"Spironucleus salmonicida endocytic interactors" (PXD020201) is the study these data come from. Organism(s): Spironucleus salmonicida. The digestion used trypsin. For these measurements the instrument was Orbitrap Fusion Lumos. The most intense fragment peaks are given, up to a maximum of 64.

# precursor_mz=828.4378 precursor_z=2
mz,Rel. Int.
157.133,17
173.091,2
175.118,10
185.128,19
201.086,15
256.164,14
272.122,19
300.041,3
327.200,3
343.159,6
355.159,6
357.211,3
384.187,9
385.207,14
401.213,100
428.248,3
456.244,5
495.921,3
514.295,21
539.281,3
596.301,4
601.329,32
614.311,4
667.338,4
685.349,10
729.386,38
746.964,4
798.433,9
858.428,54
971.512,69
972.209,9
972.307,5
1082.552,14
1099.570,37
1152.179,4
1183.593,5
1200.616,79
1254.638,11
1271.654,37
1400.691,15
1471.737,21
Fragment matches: 157.133 -> a2 | 173.091 -> int(AT) | 175.118 -> y1 | 185.128 -> b2 | 201.086 -> int(AE) | 256.164 -> b3 | 272.122 -> int(AEA) | 357.211 -> a4 | 384.187 -> y3-NH3 | 385.207 -> b4 | 401.213 -> y3 | 428.248 -> a5 | 456.244 -> b5 | 514.295 -> y4 | 539.281 -> b6-H2O | 601.329 -> y5 | 667.338 -> b7-H2O | 685.349 -> b7 | 729.386 -> y6 | 798.433 -> b8 | 858.428 -> y7 | 971.512 -> y8 | 1082.552 -> y9-NH3 | 1099.570 -> y9 | 1183.593 -> y10-NH3 | 1200.616 -> y10 | 1254.638 -> y11-NH3 | 1271.654 -> y11 | 1400.691 -> y12 | 1471.737 -> y13
Leading candidate: AIAEATQLEQSLPER, fairly confident
Monoisotopic mass: 1654.8526 Da
Share of listed intensity explained: 94%
Cleavages seen: 12 of 14
Species: Spironucleus salmonicida
Order not shown by the fragments: A1-I2, P13-E14